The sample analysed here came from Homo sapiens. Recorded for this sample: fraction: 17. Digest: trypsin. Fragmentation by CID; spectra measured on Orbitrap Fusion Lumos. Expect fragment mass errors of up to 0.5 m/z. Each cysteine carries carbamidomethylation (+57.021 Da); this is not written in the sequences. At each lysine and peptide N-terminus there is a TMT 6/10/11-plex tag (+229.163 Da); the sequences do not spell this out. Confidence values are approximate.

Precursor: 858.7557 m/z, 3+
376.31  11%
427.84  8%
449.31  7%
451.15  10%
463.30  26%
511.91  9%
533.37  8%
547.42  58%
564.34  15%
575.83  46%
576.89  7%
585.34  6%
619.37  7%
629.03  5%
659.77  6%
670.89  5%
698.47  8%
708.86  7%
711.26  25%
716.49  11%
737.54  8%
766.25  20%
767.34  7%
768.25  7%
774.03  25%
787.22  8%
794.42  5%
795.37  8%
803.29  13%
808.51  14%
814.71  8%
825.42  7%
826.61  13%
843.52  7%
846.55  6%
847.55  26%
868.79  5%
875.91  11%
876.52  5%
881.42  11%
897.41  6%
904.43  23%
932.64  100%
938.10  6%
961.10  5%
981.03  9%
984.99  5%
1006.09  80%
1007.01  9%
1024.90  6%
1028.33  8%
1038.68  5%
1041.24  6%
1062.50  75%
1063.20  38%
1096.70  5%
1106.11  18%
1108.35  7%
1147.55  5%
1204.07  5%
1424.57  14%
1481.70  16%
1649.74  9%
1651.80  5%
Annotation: [(451.15, "y_4"), (564.34, "y_5 +L"), (711.26, "y_6 +F"), (881.42, "y_8 +GL"), (1028.33, "y_9 +F"), (1424.57, "y_13"), (1481.70, "y_14 +G"), (1649.74, "y_16 +PA"), (427.84, "b_5^2"), (463.30, "b_6^2 +A"), (511.91, "b_7^2 +P"), (547.42, "b_8^2 +A"), (575.83, "b_9^2 +G"), (716.49, "b_12^2 +PPS"), (774.03, "b_13^2 +D"), (847.55, "b_14^2 +F"), (875.91, "b_15^2 +G"), (932.64, "b_16^2 +L"), (1006.09, "b_17^2 +F"), (1062.50, "b_18^2 +L"), (1106.11, "b_19^2 +S"), (826.61, "a_5")]
Candidate sequences:
1) ERIPEAPAGPPSDFGLFLSDDD [99%]
Elemental formula: C112[13C]4H173N26[15N]O39; Theoretical neutral mass: 2573.2489 Da; Backbone bonds with an ion: 13 of 21; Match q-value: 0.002; Protein: Talin-1 (TLN1, Q9Y490); Organism: Homo sapiens; Peptide ends: one end was not made by the enzyme; Residues the ladder does not order: E1-E5, P10-S12